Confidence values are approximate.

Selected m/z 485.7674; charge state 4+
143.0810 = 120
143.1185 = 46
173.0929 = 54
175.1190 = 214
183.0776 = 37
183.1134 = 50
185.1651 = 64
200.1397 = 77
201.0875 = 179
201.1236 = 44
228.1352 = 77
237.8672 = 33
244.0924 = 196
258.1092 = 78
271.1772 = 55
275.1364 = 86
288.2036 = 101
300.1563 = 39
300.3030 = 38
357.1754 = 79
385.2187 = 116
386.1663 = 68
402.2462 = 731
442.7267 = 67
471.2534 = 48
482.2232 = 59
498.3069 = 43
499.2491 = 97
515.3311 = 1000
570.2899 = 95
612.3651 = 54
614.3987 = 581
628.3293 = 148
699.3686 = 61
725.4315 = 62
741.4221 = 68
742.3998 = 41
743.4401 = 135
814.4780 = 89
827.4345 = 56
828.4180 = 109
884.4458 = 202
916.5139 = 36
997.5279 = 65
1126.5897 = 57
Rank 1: AADQLAKEGIEAEVINLR 99%
Modified residues: none
Elemental formula: C83H142N24O29
Precursor error: +1.6 ppm
Neutral mass: 1939.040 Da
Ion assignments: 515.33: y_4 | 402.25: y_3 | 614.40: y_5 | 175.12: y_1 | 884.45: b_9 | 244.09: int(DQ) | 201.09: int(EA) | 743.44: y_6 | 143.08: b_2 | 385.22: y_3-NH3 | 288.20: y_2 | 499.25: b_5 | 570.29: b_6 | 814.48: y_7 | 357.18: int(DQL) | 258.11: b_3 | 200.14: int(AK) | 228.14: int(IN) | 386.17: b_4 | 442.73: b_9++ | 997.53: b_10 | 725.43: y_6-H2O | 482.22: b_5-NH3 | 827.43: b_8 | 271.18: y_2-NH3 | 173.09: int(EA-CO) | 471.25: a_5 | 498.31: y_4-NH3 | 300.16: int(EGI) | 183.08: int(EA-H2O)

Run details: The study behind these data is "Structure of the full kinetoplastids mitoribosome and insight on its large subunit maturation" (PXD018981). The study covers Leishmania tarentolae and Trypanosoma cruzi cruzi. The digesting enzyme was trypsin. The mass spectrometer was Q Exactive.